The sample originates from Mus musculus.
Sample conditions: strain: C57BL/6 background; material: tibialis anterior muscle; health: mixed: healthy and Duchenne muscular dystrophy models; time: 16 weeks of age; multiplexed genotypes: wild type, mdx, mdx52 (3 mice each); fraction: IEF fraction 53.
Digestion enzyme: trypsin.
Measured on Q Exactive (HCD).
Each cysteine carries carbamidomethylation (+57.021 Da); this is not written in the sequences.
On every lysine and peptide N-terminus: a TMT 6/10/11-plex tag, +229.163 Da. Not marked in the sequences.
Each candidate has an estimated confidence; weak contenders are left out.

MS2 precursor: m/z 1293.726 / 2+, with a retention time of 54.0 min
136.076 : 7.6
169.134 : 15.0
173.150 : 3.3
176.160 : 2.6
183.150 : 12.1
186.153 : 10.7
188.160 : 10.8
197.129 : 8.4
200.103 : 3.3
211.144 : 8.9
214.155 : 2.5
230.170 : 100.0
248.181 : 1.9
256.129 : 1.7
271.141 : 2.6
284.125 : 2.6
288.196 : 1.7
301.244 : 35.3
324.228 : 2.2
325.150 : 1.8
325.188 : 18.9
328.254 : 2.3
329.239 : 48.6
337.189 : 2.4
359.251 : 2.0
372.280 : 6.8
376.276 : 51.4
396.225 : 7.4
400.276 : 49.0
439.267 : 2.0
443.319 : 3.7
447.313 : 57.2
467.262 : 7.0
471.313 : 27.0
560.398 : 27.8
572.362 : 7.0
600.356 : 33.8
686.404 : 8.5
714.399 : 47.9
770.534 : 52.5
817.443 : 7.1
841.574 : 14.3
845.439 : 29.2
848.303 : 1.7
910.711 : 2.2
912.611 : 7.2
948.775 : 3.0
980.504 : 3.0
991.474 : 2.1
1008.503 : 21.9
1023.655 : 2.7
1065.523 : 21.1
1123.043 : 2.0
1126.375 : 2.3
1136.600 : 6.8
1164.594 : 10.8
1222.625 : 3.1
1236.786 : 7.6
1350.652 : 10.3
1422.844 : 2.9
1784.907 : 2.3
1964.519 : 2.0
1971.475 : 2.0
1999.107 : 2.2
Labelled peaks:
mz,ion
376.276,y1+
447.313,y2+
560.398,y3+
770.534,y5+
841.574,y6+
912.611,y7+
1236.786,y10+
1422.844,y12+
329.239,b1+
400.276,b2+
471.313,b3+
600.356,b4+
714.399,b5+
845.439,b6+
1008.503,b7+
1065.523,b8+
1164.594,b9+
1350.652,b11+
359.251,y1-NH3+
991.474,b7-NH3+
301.244,a1+
372.280,a2+
443.319,a3+
572.362,a4+
686.404,a5+
817.443,a6+
980.504,a7+
1136.600,a9+
169.134,PV-CO internal
183.150,PI-CO internal
197.129,PV internal
200.103,QA internal
211.144,PI internal
271.141,QAA internal
284.125,GEP internal
324.228,PII internal
325.188,PVQ internal
396.225,PVQA internal
467.262,PVQAA internal
136.076,immonium Y
230.170,tag ion
Best candidate: VAAENMYGVGEPVQAAPIIAK
Estimated confidence: 99%
Alternative assignments: none in contention
Modified residues: only the fixed ones; Molecular formula: C111[13C]8H194N26[15N]2O33S; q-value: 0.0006; Protein match: Titin (Ttn, A2ASS6); Order taken from the database: G10-E11, P12-Q14, P17-I18